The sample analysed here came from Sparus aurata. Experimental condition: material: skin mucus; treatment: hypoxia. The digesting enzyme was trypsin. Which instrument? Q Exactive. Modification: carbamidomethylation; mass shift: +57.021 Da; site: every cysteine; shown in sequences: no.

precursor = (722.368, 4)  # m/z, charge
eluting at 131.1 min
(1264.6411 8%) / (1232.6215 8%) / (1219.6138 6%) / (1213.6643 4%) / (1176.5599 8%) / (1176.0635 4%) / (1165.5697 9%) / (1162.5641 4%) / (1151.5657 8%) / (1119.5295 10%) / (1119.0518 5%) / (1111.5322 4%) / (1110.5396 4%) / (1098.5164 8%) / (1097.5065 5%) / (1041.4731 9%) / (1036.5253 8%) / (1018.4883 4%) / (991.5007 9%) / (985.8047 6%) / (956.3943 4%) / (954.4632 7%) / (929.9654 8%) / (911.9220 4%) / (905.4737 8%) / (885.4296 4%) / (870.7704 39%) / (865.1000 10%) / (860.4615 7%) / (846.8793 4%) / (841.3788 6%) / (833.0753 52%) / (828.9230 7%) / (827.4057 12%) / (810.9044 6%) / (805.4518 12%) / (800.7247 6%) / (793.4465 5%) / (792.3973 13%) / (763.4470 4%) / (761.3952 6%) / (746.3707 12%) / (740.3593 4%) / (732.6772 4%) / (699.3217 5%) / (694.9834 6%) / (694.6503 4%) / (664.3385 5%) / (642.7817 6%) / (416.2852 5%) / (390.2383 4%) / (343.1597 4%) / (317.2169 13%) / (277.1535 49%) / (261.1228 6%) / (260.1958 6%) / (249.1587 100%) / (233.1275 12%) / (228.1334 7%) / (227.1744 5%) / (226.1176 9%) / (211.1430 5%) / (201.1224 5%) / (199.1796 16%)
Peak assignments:
260.1958 → y2 +LK
317.2169 → y3 +G
416.2852 → y4 +V
805.4518 → y7 +FQN
1213.6643 → y11
828.9230 → y15^2
1119.0518 → y20^2
746.3707 → y20^3
800.7247 → y21^3 +Y
833.0753 → y22^3 +P
870.7704 → y23^3 +L
277.1535 → b2 +YI
390.2383 → b3 +L
1110.5396 → y20-17^2
249.1587 → a2
199.1796 → int(IL-28)
201.1224 → int(TV)
211.1430 → int(LP)
227.1744 → int(IL)
233.1275 → int(PY-28)
261.1228 → int(PY)
Putative IDs:
1) YILPYPPDRDDRGDAHTVFQNVGLK | strong, 90%
PTMs: none
Elemental formula: C130H196N36O39
Measured neutral mass: 2885.443 Da